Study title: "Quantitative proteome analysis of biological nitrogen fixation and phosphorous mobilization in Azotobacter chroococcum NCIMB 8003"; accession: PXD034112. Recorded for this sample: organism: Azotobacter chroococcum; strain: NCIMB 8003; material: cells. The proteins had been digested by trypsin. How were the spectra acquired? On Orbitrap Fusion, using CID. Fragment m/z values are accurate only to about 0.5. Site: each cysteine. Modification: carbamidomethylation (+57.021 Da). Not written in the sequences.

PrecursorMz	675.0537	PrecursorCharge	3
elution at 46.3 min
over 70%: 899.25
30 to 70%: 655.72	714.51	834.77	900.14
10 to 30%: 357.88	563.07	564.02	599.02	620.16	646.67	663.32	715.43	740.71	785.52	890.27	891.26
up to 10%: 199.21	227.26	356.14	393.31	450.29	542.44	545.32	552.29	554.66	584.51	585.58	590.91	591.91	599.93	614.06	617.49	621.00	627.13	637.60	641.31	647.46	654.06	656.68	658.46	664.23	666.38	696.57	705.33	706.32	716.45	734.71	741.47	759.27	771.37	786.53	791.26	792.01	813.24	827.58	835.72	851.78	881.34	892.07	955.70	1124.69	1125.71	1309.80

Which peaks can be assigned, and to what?
617.49 y5; 714.51 y6 +P; 357.88 y6++; 785.52 y7 +A; 393.31 y7++; 1124.69 y10 +PEL; 563.07 y10++; 627.13 y11++ +Q; 705.33 y12++ +R; 740.71 y13++ +A; 791.26 y14++ +T; 834.77 y15++ +S; 899.25 y16++ +E; 955.70 y17++ +L; 227.26 b2 +LL; 356.14 b3 +E; 771.37 b7; 1125.71 b10 +QPE; 620.16 b11++ +L; 1309.80 b12 +A; 655.72 b12++; 890.27 y16-H2O++; 646.67 b12-H2O++; 199.21 a2; 715.43 y6 iso1; 786.53 y7 iso1

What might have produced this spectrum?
{"LLESTARQPELAPQLQTK": "high, 99%"}

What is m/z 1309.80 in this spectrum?
m/z 1309.80 corresponds to b12, i.e. the first 12 residues (LLESTARQPELA), charge 1+.

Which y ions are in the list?
y5, y6, y7, y10, y11, y12, y13, y14, y15, y16 and y17.

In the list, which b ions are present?
b2, b3, b7, b10, b11 and b12.

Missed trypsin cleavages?
The number of missed sites is 1: after R7.